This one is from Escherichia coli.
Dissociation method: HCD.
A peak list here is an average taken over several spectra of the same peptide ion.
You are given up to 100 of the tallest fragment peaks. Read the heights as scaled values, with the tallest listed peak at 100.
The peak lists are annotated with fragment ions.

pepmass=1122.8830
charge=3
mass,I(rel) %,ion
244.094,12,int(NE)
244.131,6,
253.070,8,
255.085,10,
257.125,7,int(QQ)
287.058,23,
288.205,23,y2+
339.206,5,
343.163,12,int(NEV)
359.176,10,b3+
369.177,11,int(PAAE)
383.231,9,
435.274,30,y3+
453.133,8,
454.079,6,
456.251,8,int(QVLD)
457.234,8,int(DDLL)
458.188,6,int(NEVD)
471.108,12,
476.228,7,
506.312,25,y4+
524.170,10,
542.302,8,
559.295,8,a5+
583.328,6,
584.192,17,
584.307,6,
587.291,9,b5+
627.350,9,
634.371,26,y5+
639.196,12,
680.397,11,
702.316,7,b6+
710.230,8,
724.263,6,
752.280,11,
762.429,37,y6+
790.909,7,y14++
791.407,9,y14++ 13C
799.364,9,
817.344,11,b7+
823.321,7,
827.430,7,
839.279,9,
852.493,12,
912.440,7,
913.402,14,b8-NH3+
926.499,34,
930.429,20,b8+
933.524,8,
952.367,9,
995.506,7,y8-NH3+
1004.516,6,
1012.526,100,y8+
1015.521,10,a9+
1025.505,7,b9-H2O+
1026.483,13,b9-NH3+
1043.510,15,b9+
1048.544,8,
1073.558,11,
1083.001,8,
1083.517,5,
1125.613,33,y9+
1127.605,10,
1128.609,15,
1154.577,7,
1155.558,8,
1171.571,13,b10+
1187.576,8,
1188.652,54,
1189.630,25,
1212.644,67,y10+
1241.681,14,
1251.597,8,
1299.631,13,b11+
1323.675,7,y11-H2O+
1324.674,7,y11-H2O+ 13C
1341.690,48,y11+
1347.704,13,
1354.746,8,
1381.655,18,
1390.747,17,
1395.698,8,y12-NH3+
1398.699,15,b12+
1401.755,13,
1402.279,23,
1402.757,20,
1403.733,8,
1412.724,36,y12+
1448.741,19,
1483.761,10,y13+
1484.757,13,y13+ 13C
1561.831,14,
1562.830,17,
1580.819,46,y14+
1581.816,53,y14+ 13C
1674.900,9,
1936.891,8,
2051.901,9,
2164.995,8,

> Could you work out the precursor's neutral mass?
With 1.00728 as the proton mass, (m/z − 1.00728) × 3 = 3365.627 Da.

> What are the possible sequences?
LMNEVDDLLQQVLDC(+57.02)PAAESLSYQQAFLR - very high, 99%

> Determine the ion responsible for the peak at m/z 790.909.
The m/z 790.909 peak is y14++, meaning the last 14 residues (PAAESLSYQQAFLR), charge 2+.